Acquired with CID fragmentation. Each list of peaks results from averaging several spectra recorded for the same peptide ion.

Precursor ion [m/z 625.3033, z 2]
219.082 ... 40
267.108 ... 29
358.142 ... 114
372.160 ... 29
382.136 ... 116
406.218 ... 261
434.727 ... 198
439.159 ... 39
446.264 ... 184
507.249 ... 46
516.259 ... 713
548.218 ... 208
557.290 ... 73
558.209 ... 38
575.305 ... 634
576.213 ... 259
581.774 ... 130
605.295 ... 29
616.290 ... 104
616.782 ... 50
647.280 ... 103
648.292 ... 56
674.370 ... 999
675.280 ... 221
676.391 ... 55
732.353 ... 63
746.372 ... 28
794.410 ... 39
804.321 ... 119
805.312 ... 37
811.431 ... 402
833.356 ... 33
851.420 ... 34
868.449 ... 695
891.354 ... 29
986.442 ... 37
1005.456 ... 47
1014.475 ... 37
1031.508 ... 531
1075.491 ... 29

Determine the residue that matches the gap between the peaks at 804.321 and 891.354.
The residue mass of serine (S) is 87.032, which matches the gap of 87.033.

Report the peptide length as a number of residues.
Number of residues: 11.

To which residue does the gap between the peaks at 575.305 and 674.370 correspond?
The distance between the peaks is 99.065, which fits the residue mass of valine (V), 99.068.

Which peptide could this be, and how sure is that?
SMYGHVESLAR
Probability: 99%
Other contenders: n/a

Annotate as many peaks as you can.
mz,ion
358.142,internal YGH
382.136,b3
406.218,y7++
434.727,y8++
439.159,b4
446.264,y4
507.249,y9-H2O++
516.259,y9++
548.218,a5
557.290,y5-H2O
558.209,b5-H2O
575.305,y5
576.213,b5
581.774,y10++
616.290,precursor-H2O++
616.782,precursor-NH3++
647.280,a6
648.292,a6 isotope
674.370,y6
675.280,b6
794.410,y7-NH3
804.321,b7
805.312,b7 isotope
811.431,y7
851.420,y8-NH3
868.449,y8
891.354,b8
1014.475,y9-NH3
1031.508,y9

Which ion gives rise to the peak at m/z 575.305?
That's y5 at m/z 575.305, in other words the last 5 residues (ESLAR), charge 1+.

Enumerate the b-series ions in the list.
b3, b4, b5, b6, b7 and b8.

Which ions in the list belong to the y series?
y4, y5, y6, y7, y8, y9 and y10.

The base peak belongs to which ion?
The signal at m/z 674.370 is annotated y6: the last 6 residues (VESLAR), charge 1+.